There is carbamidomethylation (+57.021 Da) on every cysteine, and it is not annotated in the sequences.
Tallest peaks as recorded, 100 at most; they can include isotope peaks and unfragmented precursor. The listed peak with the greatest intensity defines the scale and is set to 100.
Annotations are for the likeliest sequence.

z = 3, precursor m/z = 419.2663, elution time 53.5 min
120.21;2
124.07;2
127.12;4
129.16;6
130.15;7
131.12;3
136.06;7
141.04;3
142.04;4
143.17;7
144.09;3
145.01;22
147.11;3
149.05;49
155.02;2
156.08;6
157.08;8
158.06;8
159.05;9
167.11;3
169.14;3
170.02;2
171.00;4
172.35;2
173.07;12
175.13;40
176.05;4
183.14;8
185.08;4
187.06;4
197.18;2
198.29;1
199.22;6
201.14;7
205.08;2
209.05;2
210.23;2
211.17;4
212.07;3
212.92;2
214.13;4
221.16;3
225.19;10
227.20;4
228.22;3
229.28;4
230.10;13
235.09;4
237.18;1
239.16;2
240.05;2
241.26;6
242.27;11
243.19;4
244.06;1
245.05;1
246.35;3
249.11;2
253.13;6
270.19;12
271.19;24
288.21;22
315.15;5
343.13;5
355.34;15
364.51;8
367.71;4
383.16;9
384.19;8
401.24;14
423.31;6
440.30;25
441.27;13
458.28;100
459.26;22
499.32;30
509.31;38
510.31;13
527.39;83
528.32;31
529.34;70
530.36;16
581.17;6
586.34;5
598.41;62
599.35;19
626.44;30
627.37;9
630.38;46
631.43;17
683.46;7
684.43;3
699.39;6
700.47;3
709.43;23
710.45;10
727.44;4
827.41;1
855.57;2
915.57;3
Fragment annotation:
* 175.13 = y1 +R
* 288.21 = y2 +I
* 401.24 = y3 +L
* 458.28 = y4 +G
* 529.34 = y5 +A
* 630.38 = y6 +T
* 270.19 = b2 +RL
* 440.30 = b4 +LG
* 527.39 = b5 +S
* 626.44 = b6 +V
* 727.44 = b7 +T
* 157.08 = y1-18
* 158.06 = y1-17
* 271.19 = y2-17
* 253.13 = b2-17
* 423.31 = b4-17
* 509.31 = b5-18
* 709.43 = b7-18
* 129.16 = a1
* 242.27 = a2
* 499.32 = a5
* 355.34 = b7-18^2 or a3
* 383.16 = b3 or y3-18
* 459.26 = y4 13C
* 528.32 = b5 13C
* 530.36 = y5 13C
* 627.37 = b6 13C
* 631.43 = y6 13C
* 710.45 = b7-18 13C
Best hit: RLLGSVTAGLIR
Posterior probability: 99%
Alternative assignments: none in contention
Elemental formula: C55H102N18O15 | Theoretical neutral mass: 1254.7772 Da | Error: -0.1 ppm | Explained intensity: 62% | Bond coverage: 9 of 11 | Neutral mass: 1254.777 Da | Stretches of unproven order: R1-L2, L3-G4

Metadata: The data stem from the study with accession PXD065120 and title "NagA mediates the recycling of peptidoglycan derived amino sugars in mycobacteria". The specimen is from Mycolicibacterium smegmatis. Conditions of this sample: material: whole cells; medium: Middlebrook 7H9; time: mid-exponential phase (OD600 0.8); genotype: nagA deletion mutant. Enzyme: trypsin. The instrument in this experiment was Orbitrap Fusion. The fragment scans are low resolution (about ±0.5 m/z).